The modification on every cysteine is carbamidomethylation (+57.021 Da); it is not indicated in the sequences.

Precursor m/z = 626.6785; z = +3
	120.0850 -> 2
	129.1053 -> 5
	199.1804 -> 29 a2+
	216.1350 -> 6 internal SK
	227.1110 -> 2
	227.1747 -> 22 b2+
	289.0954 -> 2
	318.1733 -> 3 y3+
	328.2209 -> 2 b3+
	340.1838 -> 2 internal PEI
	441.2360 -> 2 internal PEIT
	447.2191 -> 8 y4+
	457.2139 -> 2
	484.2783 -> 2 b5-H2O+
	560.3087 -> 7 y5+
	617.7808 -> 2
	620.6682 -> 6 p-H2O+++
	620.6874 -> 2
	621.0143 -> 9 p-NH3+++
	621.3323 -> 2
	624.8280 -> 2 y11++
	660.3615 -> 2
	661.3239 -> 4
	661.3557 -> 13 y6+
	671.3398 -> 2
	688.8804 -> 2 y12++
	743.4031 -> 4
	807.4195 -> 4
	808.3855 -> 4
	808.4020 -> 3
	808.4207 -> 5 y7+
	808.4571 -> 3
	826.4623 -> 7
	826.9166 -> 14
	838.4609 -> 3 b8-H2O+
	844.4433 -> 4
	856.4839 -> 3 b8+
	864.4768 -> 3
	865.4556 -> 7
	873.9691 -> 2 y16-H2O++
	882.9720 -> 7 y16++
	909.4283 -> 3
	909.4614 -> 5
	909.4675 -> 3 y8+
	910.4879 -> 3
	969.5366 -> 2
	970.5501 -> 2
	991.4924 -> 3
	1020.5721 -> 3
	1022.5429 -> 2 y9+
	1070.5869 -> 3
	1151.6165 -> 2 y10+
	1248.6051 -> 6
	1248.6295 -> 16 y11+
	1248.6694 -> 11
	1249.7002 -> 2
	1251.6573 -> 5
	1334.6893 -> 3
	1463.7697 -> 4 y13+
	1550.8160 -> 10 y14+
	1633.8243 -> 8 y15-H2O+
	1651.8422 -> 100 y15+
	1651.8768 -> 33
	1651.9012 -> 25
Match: LITSSKPEITFTLEGNK
Chance of being right: 99%
Lower-ranked matches: none
PTMs: none
Error: -0.5 ppm
Share of listed intensity explained: 60%
Bond coverage: 14 of 16

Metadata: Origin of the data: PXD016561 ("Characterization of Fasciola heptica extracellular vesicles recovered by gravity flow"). The analysed material came from Fasciola hepatica. Recorded for this sample: material: extracellular vesicles from excretory-secretory products; time: adult stage, 5 h culture; extract: gravity flow dialysis isolation. Proteins were proteolysed with trypsin.